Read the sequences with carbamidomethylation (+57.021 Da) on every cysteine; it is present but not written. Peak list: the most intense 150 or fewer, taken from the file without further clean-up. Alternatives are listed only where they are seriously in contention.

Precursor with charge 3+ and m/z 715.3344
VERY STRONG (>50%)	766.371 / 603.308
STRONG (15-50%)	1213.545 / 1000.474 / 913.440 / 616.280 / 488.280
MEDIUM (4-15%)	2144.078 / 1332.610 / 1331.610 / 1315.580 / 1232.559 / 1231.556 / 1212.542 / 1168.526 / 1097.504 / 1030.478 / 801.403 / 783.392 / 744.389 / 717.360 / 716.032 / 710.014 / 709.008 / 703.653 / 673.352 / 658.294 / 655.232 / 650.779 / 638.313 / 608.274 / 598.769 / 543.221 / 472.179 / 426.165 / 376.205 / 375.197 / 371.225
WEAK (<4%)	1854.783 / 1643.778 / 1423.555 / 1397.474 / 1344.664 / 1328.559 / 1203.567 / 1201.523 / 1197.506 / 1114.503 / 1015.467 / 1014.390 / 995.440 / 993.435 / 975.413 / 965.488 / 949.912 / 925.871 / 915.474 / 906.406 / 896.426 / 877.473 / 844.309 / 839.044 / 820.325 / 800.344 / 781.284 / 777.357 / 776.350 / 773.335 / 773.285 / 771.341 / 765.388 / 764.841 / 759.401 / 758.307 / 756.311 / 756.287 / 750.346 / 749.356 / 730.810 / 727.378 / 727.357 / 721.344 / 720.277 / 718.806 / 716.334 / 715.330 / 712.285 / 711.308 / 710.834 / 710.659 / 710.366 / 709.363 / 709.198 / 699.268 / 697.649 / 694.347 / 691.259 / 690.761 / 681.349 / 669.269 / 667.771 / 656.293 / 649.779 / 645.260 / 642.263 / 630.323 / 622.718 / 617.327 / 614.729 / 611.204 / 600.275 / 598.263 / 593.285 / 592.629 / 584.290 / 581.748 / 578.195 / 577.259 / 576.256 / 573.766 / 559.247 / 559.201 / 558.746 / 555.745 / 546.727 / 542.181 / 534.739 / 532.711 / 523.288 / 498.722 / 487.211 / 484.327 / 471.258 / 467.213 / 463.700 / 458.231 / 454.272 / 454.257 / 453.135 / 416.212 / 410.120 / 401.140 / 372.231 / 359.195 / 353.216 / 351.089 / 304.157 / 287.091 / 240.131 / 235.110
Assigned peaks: 304.16 (y2 +ER) | 375.20 (y3 +A) | 488.28 (y4 +L) | 603.31 (y5 +D) | 766.37 (y6 +Y) | 913.44 (y7 +F) | 1000.47 (y8 +S) | 1114.50 (y9 +N) | 371.23 (b3 +EKL) | 673.35 (b6 +TSN) | 744.39 (b7 +A) | 801.40 (b8 +G) | 458.23 (b9++ +N) | 1030.48 (b10 +D) | 1231.56 (b12 +NS) | 616.28 (b12++) | 771.34 (b14++ +FY) | 471.26 (y4-NH3) | 749.36 (y6-NH3) | 896.43 (y7-NH3) | 1097.50 (y9-NH3) | 240.13 (b2-H2O) | 353.22 (b3-H2O) | 454.26 (b4-H2O) | 727.36 (b7-NH3) | 783.39 (b8-H2O) | 1213.55 (b12-H2O) | 715.33 (p+++) | 401.14 (internal-GNDN) | 416.21 (internal-LTSN) | 426.17 (internal-FYD)
Proposed peptide: EKLTSNAGNDNSFYDLAER
Probability correct: 99%
Mods: none; Elemental formula: C90H138N26O35; Calculated mass: 2142.9818 Da; Backbone bonds with an ion: 13 of 18; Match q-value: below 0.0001; Neutral mass: 2142.981 Da

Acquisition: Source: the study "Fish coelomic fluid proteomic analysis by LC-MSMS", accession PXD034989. Enzymatic digestion was performed using trypsin. Note that the instrument was timsTOF Pro.